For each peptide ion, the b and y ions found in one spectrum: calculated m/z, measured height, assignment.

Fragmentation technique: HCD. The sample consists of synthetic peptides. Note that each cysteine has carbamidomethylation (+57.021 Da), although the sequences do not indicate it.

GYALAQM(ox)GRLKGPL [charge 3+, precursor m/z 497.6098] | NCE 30
132.102	46	y1
221.092	61	b2
229.155	46	y2
286.176	28	y3
292.129	44	b3
414.271	4	y4
444.260	13	y8 2+
508.289	34	y9 2+
543.808	88	y10 2+
600.350	100	y11 2+
635.869	88	y12 2+
680.364	4	b13 2+
740.478	12	y7
887.513	11	y8
1015.572	6	y9
1086.609	5	y10

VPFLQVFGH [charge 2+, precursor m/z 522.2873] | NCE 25
156.077	14	y1
197.128	24	b2
213.098	10	y2
344.197	11	b3
360.167	11	y3
459.235	6	y4
472.753	100	y8 2+
585.340	7	b5
587.294	14	y5
700.378	16	y6
847.446	24	y7
944.499	7	y8

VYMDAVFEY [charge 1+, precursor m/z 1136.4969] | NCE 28
263.139	22	b2
311.124	6	y2
394.180	5	b3
458.192	10	y3
509.206	24	b4
557.261	2	y4
580.244	100	b5
679.312	35	b6
826.380	9	b7
874.365	1	y7
955.423	5	b8

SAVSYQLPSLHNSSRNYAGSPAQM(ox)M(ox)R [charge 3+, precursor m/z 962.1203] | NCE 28
159.076	29	b2
175.119	9	y1
258.145	37	b3
345.177	34	b4
508.240	11	b5
636.299	23	b6
749.383	17	b7
851.375	9	y15 2+
852.370	11	y7
909.392	6	y8
919.905	6	y16 2+
976.447	6	y17 2+
988.485	17	b18 2+
1019.963	6	y18 2+
1068.489	100	y19 2+
1125.031	34	y20 2+
1189.060	20	y21 2+
1270.592	9	y22 2+
1282.103	20	b24 2+
1314.108	14	y23 2+

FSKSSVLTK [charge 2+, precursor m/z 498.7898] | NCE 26
147.113	35	y1
235.108	24	b2
248.160	32	y2
361.245	10	y3
363.203	7	b3
381.740	57	y7 2+
425.256	73	y8 2+
450.235	7	b4
460.313	2	y4
547.345	14	y5
634.377	100	y6
636.335	9	b6
749.419	17	b7
762.472	52	y7
849.504	37	y8

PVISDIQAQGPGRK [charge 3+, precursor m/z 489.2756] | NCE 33
147.113	4	y1
197.128	65	b2
229.148	6	y4 2+
257.658	10	y5 2+
303.214	2	y2
310.213	14	b3
321.688	4	y6 2+
357.206	6	y7 2+
360.235	5	y3
397.245	5	b4
421.236	9	y8 2+
457.288	31	y4
477.778	20	y9 2+
512.271	90	b5
514.310	100	y5
535.291	12	y10 2+
578.807	51	y11 2+
625.356	39	b6
635.349	76	y12 2+
642.368	59	y6
684.883	22	y13 2+
713.405	79	y7
753.414	12	b7
824.451	16	b8
841.464	32	y8
954.548	6	y9
1069.575	6	y10
1156.607	15	y11

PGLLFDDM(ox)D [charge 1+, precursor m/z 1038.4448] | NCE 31
155.081	33	b2
268.166	100	b3
281.080	74	y2
381.250	42	b4
396.107	60	y3
528.318	19	b5
643.345	84	b6
658.202	9	y5
758.372	31	b7